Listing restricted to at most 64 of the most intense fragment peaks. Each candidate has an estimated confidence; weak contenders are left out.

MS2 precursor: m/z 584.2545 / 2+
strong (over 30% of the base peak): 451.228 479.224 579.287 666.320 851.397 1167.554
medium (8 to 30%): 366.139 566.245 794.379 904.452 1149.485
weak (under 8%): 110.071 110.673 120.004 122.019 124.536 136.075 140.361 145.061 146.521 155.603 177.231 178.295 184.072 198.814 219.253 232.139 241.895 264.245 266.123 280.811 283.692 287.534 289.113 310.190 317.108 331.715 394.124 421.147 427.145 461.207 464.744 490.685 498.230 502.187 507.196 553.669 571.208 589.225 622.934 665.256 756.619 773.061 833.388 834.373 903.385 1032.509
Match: GSGS[Formyl]GQSPSYGR
Estimated confidence: 90%
Modified residues: formylation on S4
Molecular formula: C46H70N16O20
Error: -0.7 ppm
Backbone bonds with an ion: 6 of 11
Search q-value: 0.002
Protein's organism: Homo sapiens
Measured neutral mass: 1166.494 Da
Fragment ions: [(232.14, "y2"), (579.29, "y5"), (666.32, "y6"), (794.38, "y7"), (851.40, "y8"), (145.06, "b2"), (317.11, "b4"), (502.19, "b6"), (589.23, "b7"), (833.39, "y8-H2O"), (834.37, "y8-NH3"), (184.07, "b3-H2O"), (571.21, "b7-H2O"), (289.11, "a4"), (136.08, "immonium Y")]

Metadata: The origin of the sample is Mus musculus. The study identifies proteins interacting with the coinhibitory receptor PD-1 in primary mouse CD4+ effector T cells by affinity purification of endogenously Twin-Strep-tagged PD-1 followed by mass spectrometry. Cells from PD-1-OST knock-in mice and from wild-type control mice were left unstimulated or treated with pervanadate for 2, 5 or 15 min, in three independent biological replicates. Sample conditions: material: CD4+ effector T cells; extract: Strep-Tactin affinity purification of PD-1 complexes. Protease for the digest: trypsin. Tandem mass spectra were obtained on Orbitrap Fusion Lumos. Peaks come from MaxQuant's processed lists, in which most multiply charged fragments are given as 1+.